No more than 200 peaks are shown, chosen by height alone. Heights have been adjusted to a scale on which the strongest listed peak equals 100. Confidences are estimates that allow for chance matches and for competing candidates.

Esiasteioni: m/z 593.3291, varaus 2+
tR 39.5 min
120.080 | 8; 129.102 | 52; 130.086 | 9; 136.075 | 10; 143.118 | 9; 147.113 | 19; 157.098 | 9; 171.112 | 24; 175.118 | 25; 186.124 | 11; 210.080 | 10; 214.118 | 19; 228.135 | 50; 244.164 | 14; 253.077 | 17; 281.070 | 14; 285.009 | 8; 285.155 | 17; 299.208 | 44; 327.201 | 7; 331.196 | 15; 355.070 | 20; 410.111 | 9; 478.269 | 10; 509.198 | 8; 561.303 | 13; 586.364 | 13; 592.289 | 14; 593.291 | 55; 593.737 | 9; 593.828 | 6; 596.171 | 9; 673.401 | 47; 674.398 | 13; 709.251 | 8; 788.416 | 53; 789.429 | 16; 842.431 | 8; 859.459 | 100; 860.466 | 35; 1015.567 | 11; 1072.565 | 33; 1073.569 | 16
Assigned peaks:
147.113 → y1
244.164 → y2
586.364 → y5
673.401 → y6
788.416 → y7
859.459 → y8
1015.567 → y10
1072.565 → y11
171.112 → b2
228.135 → b3
327.201 → b4
129.102 → y1-H2O
130.086 → y1-NH3
842.431 → y8-NH3
143.118 → a2
299.208 → a4
157.098 → GV internal
214.118 → GGV internal
285.155 → GGVA internal
674.398 → y6 13C
860.466 → y8 13C
1073.569 → y11 13C
Best candidate: IGGVADSSVRPK (high)
Modified residues: none; Elemental formula: C50H88N16O17; Mass error: -6.5 ppm; Share of listed intensity explained: 67%; Bond coverage: 9 of 11; From protein: Anoctamin (Ano6, A0A8I6AA94); Position in protein: 919-930; Species: Rattus norvegicus

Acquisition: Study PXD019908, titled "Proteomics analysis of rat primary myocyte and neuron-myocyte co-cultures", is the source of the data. Biological source: Rattus norvegicus. Enzyme: trypsin. For these measurements the instrument was Q Exactive.